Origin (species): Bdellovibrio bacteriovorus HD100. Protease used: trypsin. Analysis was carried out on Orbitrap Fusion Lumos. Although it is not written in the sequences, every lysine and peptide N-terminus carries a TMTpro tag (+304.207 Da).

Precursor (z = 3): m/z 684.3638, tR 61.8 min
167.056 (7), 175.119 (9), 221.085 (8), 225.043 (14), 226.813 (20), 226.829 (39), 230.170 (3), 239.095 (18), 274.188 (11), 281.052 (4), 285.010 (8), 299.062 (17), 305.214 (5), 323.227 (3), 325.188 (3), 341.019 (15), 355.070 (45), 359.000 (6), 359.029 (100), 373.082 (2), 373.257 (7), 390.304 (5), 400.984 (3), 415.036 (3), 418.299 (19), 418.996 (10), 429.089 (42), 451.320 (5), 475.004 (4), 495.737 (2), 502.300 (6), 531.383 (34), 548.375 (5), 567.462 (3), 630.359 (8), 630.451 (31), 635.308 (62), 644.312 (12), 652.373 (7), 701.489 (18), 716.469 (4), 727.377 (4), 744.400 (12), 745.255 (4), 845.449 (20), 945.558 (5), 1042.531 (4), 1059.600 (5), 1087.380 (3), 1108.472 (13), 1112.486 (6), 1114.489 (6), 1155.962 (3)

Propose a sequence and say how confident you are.
ILVAEDNM(+15.99)TNQEVVR, 99%

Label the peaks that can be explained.
y1 at 175.119; y2 at 274.188; cleaved tag at 305.214; y3 at 373.257; a1 at 390.304; b1 at 418.299; y4 at 502.300; b2 at 531.383; y5 at 630.359; b3 at 630.451; b4 at 701.489; y6-NH3 at 727.377; y6 at 744.400; y7 at 845.449; b6 at 945.558; y9-CH4SO at 1042.531; b7 at 1059.600

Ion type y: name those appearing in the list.
y1, y2, y3, y4, y5, y6 and y7.